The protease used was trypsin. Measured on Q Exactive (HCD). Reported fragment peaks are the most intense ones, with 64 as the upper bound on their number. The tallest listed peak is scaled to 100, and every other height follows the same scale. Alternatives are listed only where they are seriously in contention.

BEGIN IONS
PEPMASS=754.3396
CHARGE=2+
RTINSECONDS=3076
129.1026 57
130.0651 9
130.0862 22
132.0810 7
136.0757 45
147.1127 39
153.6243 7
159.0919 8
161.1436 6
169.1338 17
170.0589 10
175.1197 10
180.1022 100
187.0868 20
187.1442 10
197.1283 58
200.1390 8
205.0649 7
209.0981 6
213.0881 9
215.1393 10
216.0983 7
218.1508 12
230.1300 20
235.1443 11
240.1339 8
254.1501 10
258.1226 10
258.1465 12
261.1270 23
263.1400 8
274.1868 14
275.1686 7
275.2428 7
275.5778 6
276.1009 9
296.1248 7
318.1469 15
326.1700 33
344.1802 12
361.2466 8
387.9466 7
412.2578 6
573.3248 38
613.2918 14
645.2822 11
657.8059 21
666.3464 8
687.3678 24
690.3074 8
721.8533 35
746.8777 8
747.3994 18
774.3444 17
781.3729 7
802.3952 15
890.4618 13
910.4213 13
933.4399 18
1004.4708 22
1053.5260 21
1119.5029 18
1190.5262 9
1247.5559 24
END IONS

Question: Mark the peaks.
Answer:
y1 +K 147.1127
y3 +TL 361.2466
y5 +PD 573.3248
y6 +N 687.3678
y7 +D 802.3952
y8 +M 933.4399
y9 +A 1004.4708
y10 +D 1119.5029
y11 +A 1190.5262
y12 +G 1247.5559
b2 +LM(ox) 261.1270
b3 +G 318.1469
y1-H2O 129.1026
y1-NH3 130.0862
b2-CH4SO 197.1283
b3-CH4SO 254.1501
int M(ox)GA 276.1009

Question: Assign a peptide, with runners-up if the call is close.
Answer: LM(ox)GADAMDNPDTLK [99%]

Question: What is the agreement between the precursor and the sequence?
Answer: Calculated m/z: 754.3420; error: -3.2 ppm.

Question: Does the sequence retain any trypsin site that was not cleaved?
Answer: No, none.

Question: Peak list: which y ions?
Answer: y1, y3, y5, y6, y7, y8, y9, y10, y11 and y12.